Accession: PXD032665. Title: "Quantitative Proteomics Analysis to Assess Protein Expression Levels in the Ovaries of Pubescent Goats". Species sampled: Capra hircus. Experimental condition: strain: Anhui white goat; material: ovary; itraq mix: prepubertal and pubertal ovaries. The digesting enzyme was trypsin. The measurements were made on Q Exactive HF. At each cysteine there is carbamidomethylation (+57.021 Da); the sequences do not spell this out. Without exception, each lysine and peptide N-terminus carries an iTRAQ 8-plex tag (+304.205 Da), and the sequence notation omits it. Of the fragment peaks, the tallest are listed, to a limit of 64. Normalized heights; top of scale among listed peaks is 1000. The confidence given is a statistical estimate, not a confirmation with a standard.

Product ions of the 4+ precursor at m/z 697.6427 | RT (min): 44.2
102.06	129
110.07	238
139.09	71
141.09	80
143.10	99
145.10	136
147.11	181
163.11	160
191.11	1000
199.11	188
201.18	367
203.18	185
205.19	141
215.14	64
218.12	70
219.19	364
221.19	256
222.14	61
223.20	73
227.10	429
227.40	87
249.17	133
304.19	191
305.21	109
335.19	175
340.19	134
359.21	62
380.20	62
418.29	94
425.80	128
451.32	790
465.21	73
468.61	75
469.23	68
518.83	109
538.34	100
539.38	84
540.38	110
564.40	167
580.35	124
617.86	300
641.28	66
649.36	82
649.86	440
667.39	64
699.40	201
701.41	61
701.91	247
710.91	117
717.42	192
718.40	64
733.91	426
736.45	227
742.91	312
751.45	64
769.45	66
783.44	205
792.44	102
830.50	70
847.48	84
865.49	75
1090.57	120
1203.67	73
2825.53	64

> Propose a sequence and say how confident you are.
LKGEM[Oxidation]DVSVPELEGDLK
Estimated confidence: 0.99

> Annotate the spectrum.
102.06: Imm-E | 305.21: cleaved tag | 340.19: PEL internal | 418.29: b1 | 425.80: b2(2+) | 451.32: y1 | 518.83: b4(2+) | 564.40: y2 | 649.86: b6(2+) | 699.40: b7(2+) | 733.91: b8-H2O(2+) | 736.45: y4 | 742.91: b8(2+) | 783.44: b9-H2O(2+) | 792.44: b9(2+) | 847.48: y5-H2O | 865.49: y5 | 1090.57: y7-NH3